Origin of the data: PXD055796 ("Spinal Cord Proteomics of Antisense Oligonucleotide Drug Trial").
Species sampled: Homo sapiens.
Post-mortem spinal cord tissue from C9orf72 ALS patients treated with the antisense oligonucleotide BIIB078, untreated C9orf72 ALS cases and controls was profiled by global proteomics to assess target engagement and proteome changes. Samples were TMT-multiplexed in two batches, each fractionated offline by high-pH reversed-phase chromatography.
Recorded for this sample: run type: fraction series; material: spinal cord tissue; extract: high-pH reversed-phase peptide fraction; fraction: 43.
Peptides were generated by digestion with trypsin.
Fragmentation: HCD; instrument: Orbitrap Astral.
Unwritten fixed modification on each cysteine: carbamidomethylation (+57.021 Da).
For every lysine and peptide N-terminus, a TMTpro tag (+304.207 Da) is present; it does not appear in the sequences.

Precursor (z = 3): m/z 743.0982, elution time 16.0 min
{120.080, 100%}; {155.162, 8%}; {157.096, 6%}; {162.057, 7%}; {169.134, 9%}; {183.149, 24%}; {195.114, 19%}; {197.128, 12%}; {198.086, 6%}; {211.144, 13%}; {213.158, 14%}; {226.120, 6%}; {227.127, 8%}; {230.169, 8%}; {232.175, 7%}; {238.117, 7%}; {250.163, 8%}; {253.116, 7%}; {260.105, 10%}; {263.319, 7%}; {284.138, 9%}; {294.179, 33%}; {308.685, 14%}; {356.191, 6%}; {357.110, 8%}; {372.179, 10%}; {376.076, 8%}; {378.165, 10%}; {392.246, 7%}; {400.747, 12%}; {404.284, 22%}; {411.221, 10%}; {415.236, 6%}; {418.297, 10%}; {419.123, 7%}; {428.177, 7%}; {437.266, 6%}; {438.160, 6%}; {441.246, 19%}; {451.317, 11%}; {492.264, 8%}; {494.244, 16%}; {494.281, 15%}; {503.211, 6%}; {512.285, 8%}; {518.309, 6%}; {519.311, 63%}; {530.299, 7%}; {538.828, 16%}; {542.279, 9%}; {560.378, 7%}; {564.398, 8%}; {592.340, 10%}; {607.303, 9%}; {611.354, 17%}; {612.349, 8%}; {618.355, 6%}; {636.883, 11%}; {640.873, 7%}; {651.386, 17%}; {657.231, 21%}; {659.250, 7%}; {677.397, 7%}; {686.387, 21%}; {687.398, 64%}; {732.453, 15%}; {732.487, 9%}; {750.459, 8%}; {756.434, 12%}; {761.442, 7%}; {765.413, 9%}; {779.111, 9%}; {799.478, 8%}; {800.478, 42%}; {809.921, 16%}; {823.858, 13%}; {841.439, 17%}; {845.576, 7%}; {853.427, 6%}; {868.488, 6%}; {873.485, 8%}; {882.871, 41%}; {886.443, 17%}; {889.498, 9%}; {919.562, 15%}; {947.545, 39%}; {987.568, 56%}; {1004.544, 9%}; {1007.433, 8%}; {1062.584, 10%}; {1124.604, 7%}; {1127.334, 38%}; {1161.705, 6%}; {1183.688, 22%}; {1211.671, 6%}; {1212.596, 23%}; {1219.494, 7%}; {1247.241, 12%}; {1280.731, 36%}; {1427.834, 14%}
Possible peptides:
1. VDPALFPPVPLFTAVPSR	90%
Modified residues: only the fixed ones
Formula: C101[13C]7H168N22[15N]2O26
Calculated monoisotopic mass: 2226.2737 Da
Error: -0.4 ppm
Explained intensity: 40%
Species: Homo sapiens
Order not fixed by the main ion series: P3-A4, P8-V9, P10-R18
Explained peaks:
120.080	imm(F)
294.179	int(PPV)
404.284	b1
441.246	y4-NH3
494.281	y9++
512.285	y5-NH3
519.311	b2
530.299	int(PLFTA)
592.340	y11++
612.349	y6-H2O
640.873	y12++
651.386	int(PPVPLF)
687.398	b4
800.478	b5
873.485	y8-NH3
947.545	b6
987.568	y9
1183.688	y11
1280.731	y12